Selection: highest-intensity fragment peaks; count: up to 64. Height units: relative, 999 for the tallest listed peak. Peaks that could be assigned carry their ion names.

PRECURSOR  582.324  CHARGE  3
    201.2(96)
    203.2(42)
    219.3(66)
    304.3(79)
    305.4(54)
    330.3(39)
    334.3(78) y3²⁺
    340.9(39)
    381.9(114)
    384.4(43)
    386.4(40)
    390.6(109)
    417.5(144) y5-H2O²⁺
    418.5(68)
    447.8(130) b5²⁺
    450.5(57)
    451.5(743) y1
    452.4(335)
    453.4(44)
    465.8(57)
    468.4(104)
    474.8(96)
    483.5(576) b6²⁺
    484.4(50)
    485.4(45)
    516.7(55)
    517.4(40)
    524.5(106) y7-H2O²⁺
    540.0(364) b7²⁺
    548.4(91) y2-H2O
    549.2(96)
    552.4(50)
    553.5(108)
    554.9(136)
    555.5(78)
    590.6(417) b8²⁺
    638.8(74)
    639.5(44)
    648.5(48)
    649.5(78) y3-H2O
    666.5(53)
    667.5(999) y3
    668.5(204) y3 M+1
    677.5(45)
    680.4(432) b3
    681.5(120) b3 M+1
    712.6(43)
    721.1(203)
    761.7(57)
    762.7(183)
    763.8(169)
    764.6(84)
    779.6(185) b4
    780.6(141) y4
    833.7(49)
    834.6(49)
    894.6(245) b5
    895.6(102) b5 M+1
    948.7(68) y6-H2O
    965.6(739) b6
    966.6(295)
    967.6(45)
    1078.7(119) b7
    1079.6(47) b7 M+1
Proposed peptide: [iTRAQ8plex]-M[Oxidation]IDVDALTDK[iTRAQ8plex]
Conf.: 99%
Also possible: -
PTMs: an iTRAQ 8-plex tag on the N-terminus, oxidation on M1 and an iTRAQ 8-plex tag on K10; Chemical formula: C61[13C]14H129N17[15N]2O25S; Explained intensity: 63%; Backbone bonds with an ion: 7 of 9; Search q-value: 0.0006; Neutral mass: 1743.950 Da; Order not fixed by the main ion series: M1-D3

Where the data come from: Sample organism: Rattus rattus. Cleaved with trypsin. Instrument: LTQ Orbitrap Velos; fragmentation: CID. The fragment scans are low resolution (about ±0.5 m/z).